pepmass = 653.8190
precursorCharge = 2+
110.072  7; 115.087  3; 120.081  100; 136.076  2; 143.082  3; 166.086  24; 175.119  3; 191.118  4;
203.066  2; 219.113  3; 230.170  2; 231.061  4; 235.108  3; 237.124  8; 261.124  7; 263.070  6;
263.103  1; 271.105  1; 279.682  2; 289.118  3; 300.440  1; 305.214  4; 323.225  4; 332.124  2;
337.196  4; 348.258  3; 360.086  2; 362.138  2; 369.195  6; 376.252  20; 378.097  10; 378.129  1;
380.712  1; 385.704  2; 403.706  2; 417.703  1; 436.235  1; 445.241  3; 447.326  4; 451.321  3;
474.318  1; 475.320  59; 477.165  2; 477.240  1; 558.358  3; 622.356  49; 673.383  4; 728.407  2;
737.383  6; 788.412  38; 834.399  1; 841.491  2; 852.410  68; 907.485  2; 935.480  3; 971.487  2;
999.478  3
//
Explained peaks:
* 166.086 = y1
* 237.124 = y2
* 376.252 = b1
* 475.320 = b2
* 622.356 = b3
* 737.383 = b4
* 852.410 = b5
* 999.478 = b6
* 219.113 = y2-18
* 558.358 = b3-64
* 673.383 = b4-64
* 788.412 = b5-64
* 834.399 = b5-18
* 935.480 = b6-64
* 348.258 = a1
* 447.326 = a2
* 971.487 = a6
* 115.087 = internal AA-28
* 143.082 = internal AA
* 203.066 = internal DD-28
* 231.061 = internal DD
* 235.108 = internal DF-28
* 263.070 = internal M[Oxidation]D
* 263.103 = internal DF
* 362.138 = internal VM[Oxidation]D
* 378.097 = internal M[Oxidation]DD
* 378.129 = internal DDF
* 477.165 = internal VM[Oxidation]DD
* 120.081 = Imm-F
* 305.214 = intact tag
Proposed peptide: [TMTpro]-AVM[Oxidation]DDFAAF (very strong, 99%)
Modified residues: a TMTpro tag on the N-terminus and oxidation on M3 | Precursor error: -0.1 ppm | Matched intensity: 86% | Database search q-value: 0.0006 | Measured neutral mass: 1305.623 Da

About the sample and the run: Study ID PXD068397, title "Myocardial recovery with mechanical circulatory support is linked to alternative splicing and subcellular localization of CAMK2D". The material is from Homo sapiens. enzyme=trypsin. Recorded on Q Exactive HF-X. These are deconvoluted peaks, so an ion of higher charge, the precursor included, can appear at its 1+ m/z.